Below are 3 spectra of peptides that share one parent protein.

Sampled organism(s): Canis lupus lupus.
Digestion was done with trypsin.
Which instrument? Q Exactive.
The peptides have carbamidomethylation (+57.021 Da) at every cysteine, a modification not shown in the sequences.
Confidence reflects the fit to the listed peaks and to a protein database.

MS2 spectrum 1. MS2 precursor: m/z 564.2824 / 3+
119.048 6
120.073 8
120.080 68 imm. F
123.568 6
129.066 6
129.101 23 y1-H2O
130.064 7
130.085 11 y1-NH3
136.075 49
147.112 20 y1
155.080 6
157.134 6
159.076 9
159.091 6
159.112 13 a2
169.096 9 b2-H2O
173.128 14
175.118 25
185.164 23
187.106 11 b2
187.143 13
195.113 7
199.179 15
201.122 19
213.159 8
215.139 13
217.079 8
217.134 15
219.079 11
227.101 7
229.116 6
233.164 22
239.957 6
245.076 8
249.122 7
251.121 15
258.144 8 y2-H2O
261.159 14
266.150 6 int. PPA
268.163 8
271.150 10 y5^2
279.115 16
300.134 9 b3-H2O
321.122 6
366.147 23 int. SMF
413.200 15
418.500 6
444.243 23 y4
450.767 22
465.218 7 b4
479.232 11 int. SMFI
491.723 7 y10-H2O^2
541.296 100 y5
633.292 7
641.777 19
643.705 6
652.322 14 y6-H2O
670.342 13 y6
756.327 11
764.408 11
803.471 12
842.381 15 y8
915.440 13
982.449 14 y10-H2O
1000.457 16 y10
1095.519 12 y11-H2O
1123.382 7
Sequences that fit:
1) VSMFILGTGDEPPAEK, 99%

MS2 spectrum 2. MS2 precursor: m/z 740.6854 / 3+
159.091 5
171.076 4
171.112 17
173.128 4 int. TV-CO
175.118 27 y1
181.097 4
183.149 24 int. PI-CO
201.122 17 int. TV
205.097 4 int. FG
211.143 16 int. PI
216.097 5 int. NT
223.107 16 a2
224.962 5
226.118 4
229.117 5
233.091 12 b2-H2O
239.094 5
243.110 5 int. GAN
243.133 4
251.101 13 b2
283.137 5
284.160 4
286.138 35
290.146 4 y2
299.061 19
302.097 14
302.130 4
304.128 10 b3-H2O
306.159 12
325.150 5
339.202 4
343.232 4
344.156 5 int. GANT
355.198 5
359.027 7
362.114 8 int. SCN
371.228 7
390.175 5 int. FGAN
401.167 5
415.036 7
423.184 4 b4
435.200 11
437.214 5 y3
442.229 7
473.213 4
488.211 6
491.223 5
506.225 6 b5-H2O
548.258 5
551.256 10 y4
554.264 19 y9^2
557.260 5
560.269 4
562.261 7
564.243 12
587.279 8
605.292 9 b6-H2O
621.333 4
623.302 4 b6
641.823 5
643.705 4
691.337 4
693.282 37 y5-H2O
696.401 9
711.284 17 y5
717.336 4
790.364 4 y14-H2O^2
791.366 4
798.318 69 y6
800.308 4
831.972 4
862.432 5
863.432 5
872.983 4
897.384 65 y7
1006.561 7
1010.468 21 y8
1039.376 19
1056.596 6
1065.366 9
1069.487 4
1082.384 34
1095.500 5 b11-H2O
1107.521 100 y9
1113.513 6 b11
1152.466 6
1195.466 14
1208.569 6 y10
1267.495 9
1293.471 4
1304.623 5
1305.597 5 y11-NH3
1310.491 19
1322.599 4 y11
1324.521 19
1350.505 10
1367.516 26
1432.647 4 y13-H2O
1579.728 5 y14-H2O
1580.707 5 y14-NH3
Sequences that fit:
1) YSATTVFGANTPIVSCNFDR, 99%

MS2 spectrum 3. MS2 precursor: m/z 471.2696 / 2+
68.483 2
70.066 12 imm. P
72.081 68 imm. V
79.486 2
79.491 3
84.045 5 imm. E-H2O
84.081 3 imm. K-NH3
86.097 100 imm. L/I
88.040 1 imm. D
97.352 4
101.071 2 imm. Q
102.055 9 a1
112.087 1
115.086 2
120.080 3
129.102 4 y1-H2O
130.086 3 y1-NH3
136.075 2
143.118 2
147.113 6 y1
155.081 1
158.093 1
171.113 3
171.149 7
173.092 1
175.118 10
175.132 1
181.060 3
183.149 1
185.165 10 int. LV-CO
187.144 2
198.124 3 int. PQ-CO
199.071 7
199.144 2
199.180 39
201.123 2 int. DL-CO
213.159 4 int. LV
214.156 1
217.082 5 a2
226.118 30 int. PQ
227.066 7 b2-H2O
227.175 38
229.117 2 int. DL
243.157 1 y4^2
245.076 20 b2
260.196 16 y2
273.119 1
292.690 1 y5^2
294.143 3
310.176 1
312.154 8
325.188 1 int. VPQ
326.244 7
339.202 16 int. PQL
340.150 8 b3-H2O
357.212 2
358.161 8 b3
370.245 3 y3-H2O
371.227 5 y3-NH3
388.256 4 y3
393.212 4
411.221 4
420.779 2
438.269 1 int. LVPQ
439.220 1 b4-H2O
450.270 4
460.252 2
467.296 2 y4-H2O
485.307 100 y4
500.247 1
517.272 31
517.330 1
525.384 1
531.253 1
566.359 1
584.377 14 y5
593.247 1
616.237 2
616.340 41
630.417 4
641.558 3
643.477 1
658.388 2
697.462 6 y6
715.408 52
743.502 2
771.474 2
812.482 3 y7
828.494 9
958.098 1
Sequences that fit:
1) EDLVPQLK, 99%

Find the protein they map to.
Myoferlin (MYOF, A0A8C0N0J5).